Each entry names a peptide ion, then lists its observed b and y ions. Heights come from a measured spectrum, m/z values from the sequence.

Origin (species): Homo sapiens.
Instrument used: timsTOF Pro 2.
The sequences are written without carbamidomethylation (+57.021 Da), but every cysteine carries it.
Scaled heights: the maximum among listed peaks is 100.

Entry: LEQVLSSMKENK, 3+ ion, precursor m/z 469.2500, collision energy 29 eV
-----
[371.193,27.5] "b3"
[390.198,37.7] "y3"
[412.203,47.2] "y7++"
[468.745,58.5] "y8++"
[470.261,45.7] "b4"
[518.279,37.0] "y9++"
[518.293,56.6] "y4"
[573.297,84.1] "b10++"
[582.308,45.7] "y10++"
[630.319,41.9] "b11++"
[646.829,37.0] "y11++"
[649.334,100.0] "y5"
[736.366,53.2] "y6"
[757.409,24.1] "b7"
[823.398,58.9] "y7"
[936.482,75.8] "y8"
[1035.550,29.1] "y9"
-----

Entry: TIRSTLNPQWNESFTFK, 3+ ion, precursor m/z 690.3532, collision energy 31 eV
-----
[393.727,14.4] "b7++"
[395.229,7.6] "y3"
[442.253,29.8] "b8++"
[506.283,18.3] "b9++"
[529.751,27.0] "y8++"
[542.297,10.3] "y4"
[559.320,12.6] "b5"
[599.322,16.2] "b10++"
[629.329,13.8] "y5"
[642.306,100.0] "y10++"
[656.344,3.4] "b11++"
[672.404,14.4] "b6"
[699.328,1.5] "y11++"
[720.865,18.2] "b12++"
[758.372,8.9] "y6"
[786.447,26.6] "b7"
[872.415,16.5] "y7"
[888.439,14.8] "b15++"
[1011.558,13.1] "b9"
[1058.494,25.3] "y8"
[1186.553,4.3] "y9"
[1283.605,5.7] "y10"
-----

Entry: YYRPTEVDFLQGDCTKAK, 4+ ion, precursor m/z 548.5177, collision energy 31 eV
-----
[346.245,32.4] "y3"
[390.189,43.5] "y7++"
[405.693,56.5] "b6++"
[447.293,20.6] "y4"
[483.235,45.1] "b3"
[510.761,55.7] "y9++"
[512.740,52.6] "b8++"
[584.295,40.3] "y10++"
[607.323,14.6] "y5"
[641.808,61.7] "y11++"
[681.336,30.0] "b5"
[722.350,21.7] "y6"
[755.864,40.3] "y13++"
[779.372,100.0] "y7"
[810.378,43.9] "b6"
[907.430,37.5] "y8"
[909.446,21.7] "b7"
[923.409,32.0] "b15++"
[1020.514,41.9] "y9"
[1024.473,23.7] "b8"
[1171.542,21.7] "b9"
[1282.610,18.6] "y11"
[1284.626,35.2] "b10"
-----

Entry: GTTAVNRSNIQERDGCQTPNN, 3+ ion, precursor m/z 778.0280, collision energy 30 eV
-----
[344.156,77.0] "y3"
[445.204,21.7] "y4"
[573.263,38.5] "y5"
[733.293,28.2] "y6"
[773.339,100.0] "y13++"
[880.411,38.5] "b16++"
[944.440,24.4] "b17++"
[994.964,40.9] "b18++"
[1001.461,3.4] "y17++"
[1100.512,24.4] "b20++"
-----

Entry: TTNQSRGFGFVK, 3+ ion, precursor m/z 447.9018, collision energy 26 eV
-----
[246.181,43.6] "y2"
[405.735,76.0] "y7++"
[449.251,49.2] "y8++"
[450.271,30.2] "y4"
[513.280,12.9] "y9++"
[570.301,71.5] "y10++"
[597.340,35.7] "y5"
[620.825,100.0] "y11++"
[654.361,78.8] "y6"
[897.494,34.1] "y8"
[949.449,60.4] "b9"
[1096.517,39.7] "b10"
-----

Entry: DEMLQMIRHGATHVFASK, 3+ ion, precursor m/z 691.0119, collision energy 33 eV
-----
[245.077,56.3] "b2"
[344.692,54.7] "y6++"
[376.117,83.2] "b3"
[452.250,27.9] "y4"
[459.246,45.8] "y9++"
[489.201,45.3] "b4"
[605.826,62.6] "y11++"
[606.287,53.2] "b10++"
[617.260,70.5] "b5"
[641.805,45.3] "b11++"
[662.368,69.5] "y12++"
[688.378,12.1] "y6"
[692.329,32.1] "b12++"
[727.888,54.2] "y13++"
[748.300,40.0] "b6"
[760.858,48.4] "b13++"
[789.425,24.7] "y7"
[791.917,89.0] "y14++"
[810.393,58.9] "b14++"
[848.459,53.2] "y15++"
[860.462,31.1] "y8"
[861.384,49.0] "b7"
[883.927,51.1] "b15++"
[913.979,100.0] "y16++"
[917.484,27.9] "y9"
[919.445,76.9] "b16++"
[1017.486,31.1] "b8"
-----

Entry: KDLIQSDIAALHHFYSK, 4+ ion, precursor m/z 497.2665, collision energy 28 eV
-----
[234.145,67.8] "y2"
[244.129,40.0] "b2"
[357.213,100.0] "b3"
[397.208,38.8] "y3"
[470.297,37.3] "b4"
[537.280,48.2] "y9++"
[593.822,41.6] "y10++"
[653.362,51.0] "b12++"
[681.336,34.5] "y5"
[685.388,16.5] "b6"
[694.852,22.0] "y12++"
[800.415,45.9] "b7"
[818.394,30.6] "y6"
[929.478,32.9] "y16++"
[931.478,30.6] "y7"
[984.536,31.0] "b9"
[1073.553,32.9] "y9"
[1301.664,28.2] "y11"
-----

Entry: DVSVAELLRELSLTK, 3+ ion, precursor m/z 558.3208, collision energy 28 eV
-----
[215.103,29.2] "b2"
[248.160,24.6] "y2"
[361.245,22.6] "y3"
[536.840,22.1] "y9++"
[601.361,35.0] "y10++"
[636.880,57.9] "y11++"
[686.414,28.2] "y12++"
[713.401,12.6] "b13++"
[729.930,100.0] "y13++"
[779.464,36.3] "y14++"
[846.504,21.4] "y7"
[959.588,8.5] "y8"
[1072.672,15.1] "y9"
[1272.752,13.9] "y11"
-----

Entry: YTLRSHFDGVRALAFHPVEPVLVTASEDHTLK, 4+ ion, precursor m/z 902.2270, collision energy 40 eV
-----
[498.303,72.9] "y4"
[588.793,63.1] "b10++"
[607.325,75.9] "y11++"
[613.330,48.9] "y5"
[705.385,69.2] "y13++"
[742.373,24.1] "y6"
[758.394,36.8] "b6"
[829.405,85.7] "y7"
[900.442,36.8] "y8"
[905.463,57.1] "b7"
[936.487,72.2] "b16++"
[936.497,100.0] "y17++"
[1001.490,39.1] "y9"
[1020.490,68.4] "b8"
[1099.069,75.2] "b19++"
[1100.558,42.1] "y10"
[1213.642,66.2] "y11"
[1215.661,35.3] "y22++"
-----

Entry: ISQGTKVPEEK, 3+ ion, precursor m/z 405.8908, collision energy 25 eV
-----
[251.629,67.5] "y4++"
[276.155,72.2] "y2"
[502.251,62.9] "y4"
[508.275,70.1] "y9++"
[551.791,100.0] "y10++"
[601.319,46.9] "y5"
[729.414,35.1] "y6"
[887.483,36.6] "y8"
-----

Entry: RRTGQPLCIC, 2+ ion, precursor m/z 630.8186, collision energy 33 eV
-----
[292.133,100.0] "y2"
[452.163,95.4] "y3"
[471.279,56.9] "b4"
[599.337,45.9] "b5"
[662.300,68.8] "y5"
[790.359,67.0] "y6"
[1104.529,73.4] "y9"
-----

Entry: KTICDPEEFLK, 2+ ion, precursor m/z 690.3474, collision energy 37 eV
-----
[260.197,51.5] "y2"
[536.308,40.4] "y4"
[618.292,100.0] "b5"
[762.403,77.9] "y6"
[844.387,80.1] "b7"
[877.430,59.6] "y7"
[973.430,42.7] "b8"
[1037.461,50.7] "y8"
[1120.498,33.1] "b9"
[1150.545,57.4] "y9"
[1233.582,30.9] "b10"
[1251.593,45.6] "y10"
-----

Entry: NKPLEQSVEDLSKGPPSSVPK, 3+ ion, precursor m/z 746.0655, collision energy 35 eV
-----
[243.145,71.7] "b2"
[343.234,26.9] "y3"
[513.267,62.1] "b9++"
[548.822,93.1] "y11++"
[582.325,61.4] "b5"
[627.322,33.8] "b11++"
[670.838,42.1] "b12++"
[670.856,100.0] "y13++"
[711.404,55.9] "y7"
[734.886,77.2] "b13++"
[763.396,42.7] "b14++"
[763.907,85.5] "y15++"
[768.425,40.7] "y8"
[797.415,54.5] "b7"
[827.936,55.2] "y16++"
[896.484,73.1] "b8"
[896.520,32.4] "y9"
[947.481,20.7] "b18++"
[983.552,8.3] "y10"
[997.015,51.7] "b19++"
[997.526,93.1] "y19++"
[1140.553,37.9] "b10"
[1253.637,17.9] "b11"
-----

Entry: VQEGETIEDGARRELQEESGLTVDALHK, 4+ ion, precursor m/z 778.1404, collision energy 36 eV
-----
[228.134,50.2] "b2"
[284.172,49.1] "y2"
[341.698,59.6] "y6++"
[357.177,95.3] "b3"
[414.198,38.3] "b4"
[468.293,52.7] "y4"
[543.241,25.3] "b5"
[583.320,30.7] "y5"
[644.289,43.3] "b6"
[682.388,100.0] "y6"
[783.436,40.8] "y7"
[896.520,34.7] "y8"
[906.448,30.7] "b16++"
[953.541,23.5] "y9"
[991.027,36.8] "y17++"
[1001.442,16.2] "b9"
[1035.490,19.5] "b18++"
[1040.573,24.9] "y10"
[1055.056,34.7] "y19++"
[1058.464,27.4] "b10"
[1079.006,37.2] "b19++"
[1107.517,43.7] "b20++"
[1164.059,51.6] "b21++"
[1214.583,37.9] "b22++"
[1264.117,30.7] "b23++"
[1413.691,36.8] "b26++"
-----